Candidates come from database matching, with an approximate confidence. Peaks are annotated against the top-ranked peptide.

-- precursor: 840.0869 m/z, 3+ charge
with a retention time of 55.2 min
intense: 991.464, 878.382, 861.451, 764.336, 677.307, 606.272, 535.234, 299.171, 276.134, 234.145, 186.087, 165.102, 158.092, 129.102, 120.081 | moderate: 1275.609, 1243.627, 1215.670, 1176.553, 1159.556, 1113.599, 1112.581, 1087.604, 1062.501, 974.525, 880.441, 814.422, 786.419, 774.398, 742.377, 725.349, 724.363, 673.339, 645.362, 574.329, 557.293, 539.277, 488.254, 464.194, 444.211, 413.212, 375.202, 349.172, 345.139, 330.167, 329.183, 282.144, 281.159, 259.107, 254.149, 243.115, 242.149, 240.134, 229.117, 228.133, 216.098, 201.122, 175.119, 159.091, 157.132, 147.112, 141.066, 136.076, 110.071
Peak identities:
| m/z | ion |
|---|---|
| 147.112 | y1 +K |
| 234.145 | y2 +S |
| 349.172 | y3 +D |
| 464.194 | y4 +D |
| 535.234 | y5 +A |
| 606.272 | y6 +A |
| 677.307 | y7 +A |
| 764.336 | y8 +S |
| 878.382 | y9 +N |
| 991.464 | y10 +L |
| 1062.501 | y11 +A |
| 1176.553 | y12 +N |
| 1275.609 | y13 +V |
| 186.087 | b2 +NA |
| 299.171 | b3 +L |
| 413.212 | b4 +N |
| 742.377 | b7 +TEV |
| 1112.581 | b10 +IKE |
| 1243.627 | b11 +M |
| 129.102 | y1-H2O |
| 281.159 | b3-H2O |
| 282.144 | b3-NH3 |
| 724.363 | b7-H2O |
| 725.349 | b7-NH3 |
| 158.092 | a2 |
| 201.122 | internal EV-CO |
| 216.098 | internal NT |
| 228.133 | internal LN |
| 229.117 | internal EV |
| 329.183 | internal LNT |
| 330.167 | internal TEV |
| 345.139 | internal NTE |
| 488.254 | internal KEMV |
Putative peptide: NALNTEVIKEMVNALNSAAADDSK
Posterior probability: 0.99
Chemical formula: C104H176N30O40S; Monoisotopic mass: 2517.2381 Da; Error: +0.3 ppm; Intensity explained: 61%

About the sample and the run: Sample conditions: run type: standard. Fragmentation type: HCD. Sample: chemically synthesised peptides.